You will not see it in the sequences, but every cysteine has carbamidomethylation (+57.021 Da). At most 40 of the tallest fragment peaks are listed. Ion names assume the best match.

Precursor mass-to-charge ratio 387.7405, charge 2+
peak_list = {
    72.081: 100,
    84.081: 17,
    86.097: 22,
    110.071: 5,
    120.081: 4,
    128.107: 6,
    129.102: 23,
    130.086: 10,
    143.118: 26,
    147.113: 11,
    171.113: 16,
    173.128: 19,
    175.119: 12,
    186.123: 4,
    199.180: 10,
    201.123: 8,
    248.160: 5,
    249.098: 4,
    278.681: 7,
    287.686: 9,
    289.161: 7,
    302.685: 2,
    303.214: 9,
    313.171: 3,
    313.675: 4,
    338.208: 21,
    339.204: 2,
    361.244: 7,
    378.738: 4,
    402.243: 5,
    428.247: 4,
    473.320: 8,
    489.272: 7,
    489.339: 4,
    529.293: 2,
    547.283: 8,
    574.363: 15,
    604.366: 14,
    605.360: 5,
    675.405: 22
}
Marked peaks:
mz,ion
147.113,y1 +K
248.160,y2 +T
361.244,y3 +L
489.339,y4 +K
604.366,y5 +D
302.685,y5++
675.405,y6 +A
338.208,y6++
171.113,b2 +VA
129.102,y1-H2O
130.086,y1-NH3
143.118,a2
378.738,prec-H2O++
428.247,internal-ADKL
72.081,imm V
84.081,imm K-NH3
86.097,imm L/I
Hits:
1. VADKLTK (prob. 0.95)
Formula: C34H63N9O11
Calculated monoisotopic mass: 773.4647 Da
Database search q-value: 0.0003
Protein match: proteasome endopeptidase complex (100120560, A0A7M7LLJ9)
Protein's organism: Nasonia vitripennis
Residues the ladder does not order: none

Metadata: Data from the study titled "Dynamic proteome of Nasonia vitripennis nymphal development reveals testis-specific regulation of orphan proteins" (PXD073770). The sample comes from Nasonia vitripennis. Tissues crushed in liquid nitrogen, lysed in PBS with 0.1% SDS and protease inhibitors; 15 µg short-run SDS-PAGE, single band in-gel reduced, alkylated, trypsin-digested; label-free nanoLC-MS/MS on Q Exactive HF. Peptides were generated by digestion with trypsin. Instrument = Q Exactive HF.